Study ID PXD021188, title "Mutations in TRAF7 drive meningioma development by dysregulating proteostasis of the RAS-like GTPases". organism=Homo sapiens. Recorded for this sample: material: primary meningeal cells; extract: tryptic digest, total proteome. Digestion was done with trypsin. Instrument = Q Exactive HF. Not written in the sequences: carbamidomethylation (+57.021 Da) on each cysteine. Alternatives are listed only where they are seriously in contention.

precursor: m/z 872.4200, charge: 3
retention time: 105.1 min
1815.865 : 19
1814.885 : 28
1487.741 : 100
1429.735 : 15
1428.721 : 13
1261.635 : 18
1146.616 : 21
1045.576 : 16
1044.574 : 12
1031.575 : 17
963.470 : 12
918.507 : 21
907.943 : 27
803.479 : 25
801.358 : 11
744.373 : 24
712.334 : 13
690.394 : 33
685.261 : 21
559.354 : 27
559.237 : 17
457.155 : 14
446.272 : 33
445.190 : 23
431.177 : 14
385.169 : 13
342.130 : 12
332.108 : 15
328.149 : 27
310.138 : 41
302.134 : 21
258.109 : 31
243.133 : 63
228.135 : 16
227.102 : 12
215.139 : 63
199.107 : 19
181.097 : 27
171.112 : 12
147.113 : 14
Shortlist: {"IESDVQEPTEPEDDLDIMLGNKK": "99%"}
Modifications: none; Chemical formula: C110H179N27O44S; Intensity explained: 86%; Bond coverage: 12 of 22; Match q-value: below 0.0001; Residues the ladder does not order: I1-E2, S3-D4, V5-E7, P8-E10, P11-E12, D14-L15, G20-K22
Ions assigned: 147.113 (y(1)), 446.272 (y(4)), 559.354 (y(5)), 690.394 (y(6)), 803.479 (y(7)), 918.507 (y(8)), 1146.616 (y(10)), 1261.635 (y(11)), 1487.741 (y(13)), 744.373 (y(13)++), 1814.885 (y(16)), 907.943 (y(16)++), 243.133 (b(2)), 445.190 (b(4)), 801.358 (b(7)), 963.470 (y(17)-H2O++), 215.139 (a(2)), 171.112 (LG internal), 181.097 (PT-H2O internal), 199.107 (PT internal), 227.102 (EP internal), 228.135 (VQ internal), 258.109 (QE internal), 302.134 (SDV internal), 310.138 (EPT-H2O internal), 328.149 (EPT internal), 332.108 (ESD internal), 342.130 (PED internal), 431.177 (ESDV internal), 457.155 (PEDD internal), 685.261 (PEDDLD internal)